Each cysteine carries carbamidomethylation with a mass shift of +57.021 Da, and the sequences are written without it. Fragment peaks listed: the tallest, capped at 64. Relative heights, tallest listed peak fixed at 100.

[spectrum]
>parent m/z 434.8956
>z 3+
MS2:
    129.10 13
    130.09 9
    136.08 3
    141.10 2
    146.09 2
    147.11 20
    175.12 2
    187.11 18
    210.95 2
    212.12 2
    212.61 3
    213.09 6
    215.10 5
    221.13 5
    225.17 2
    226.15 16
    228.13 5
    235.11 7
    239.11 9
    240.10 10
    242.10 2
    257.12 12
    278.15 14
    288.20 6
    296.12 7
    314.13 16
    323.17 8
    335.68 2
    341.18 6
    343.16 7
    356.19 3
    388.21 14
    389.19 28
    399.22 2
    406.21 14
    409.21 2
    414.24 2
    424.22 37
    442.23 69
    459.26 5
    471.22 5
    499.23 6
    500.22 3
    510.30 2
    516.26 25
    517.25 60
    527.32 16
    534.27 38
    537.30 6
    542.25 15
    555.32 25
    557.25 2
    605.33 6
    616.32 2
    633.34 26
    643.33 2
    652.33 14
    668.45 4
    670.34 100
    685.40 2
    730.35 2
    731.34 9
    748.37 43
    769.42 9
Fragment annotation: y(1)-H2O at 129.10, y(1)-NH3 at 130.09, y(1) at 147.11, int DV-CO at 187.11, b(4)-H2O²⁺ at 212.61, int PD at 213.09, int DV at 215.10, b(2) at 226.15, int VQ at 228.13, int QQ at 257.12, y(2) at 278.15, int PDT-H2O at 296.12, int PDT at 314.13, b(3)-H2O at 323.17, b(6)²⁺ at 335.68, b(3) at 341.18, int DVQ at 343.16, int VQQ at 356.19, y(3)-NH3 at 389.19, y(3) at 406.21, a(4) at 414.24, b(4)-H2O at 424.22, b(4) at 442.23, int DVQQ at 471.22, y(4)-H2O at 516.26, y(4)-NH3 at 517.25, a(5) at 527.32, y(4) at 534.27, b(5)-H2O at 537.30, b(5) at 555.32, y(5)-NH3 at 616.32, y(5) at 633.34, b(6)-H2O at 652.33, b(6) at 670.34, y(6)-H2O at 730.35, y(6)-NH3 at 731.34, y(6) at 748.37, b(7) at 769.42
Sequence: KPDTIDVQQMK, 99%
Modified residues: none | Chemical formula: C55H95N15O19S | Theoretical neutral mass: 1301.6649 Da | Precursor mass error: +0.0 ppm | Bond coverage: 9 of 10

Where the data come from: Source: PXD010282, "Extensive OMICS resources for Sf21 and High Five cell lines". Species listed for the study: Spodoptera frugiperda and Trichoplusia ni. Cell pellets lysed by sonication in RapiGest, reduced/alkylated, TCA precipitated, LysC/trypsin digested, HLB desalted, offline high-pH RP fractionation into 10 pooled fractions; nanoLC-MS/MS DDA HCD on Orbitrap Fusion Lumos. Sample details: strain: High Five; material: cells; extract: tryptic peptides, high pH reversed-phase prefractionated; method: MaxQuant Andromeda peak list, HCD FTMS. Proteins were proteolysed with trypsin. The software merged each recognised isotope cluster into one peak at charge 1.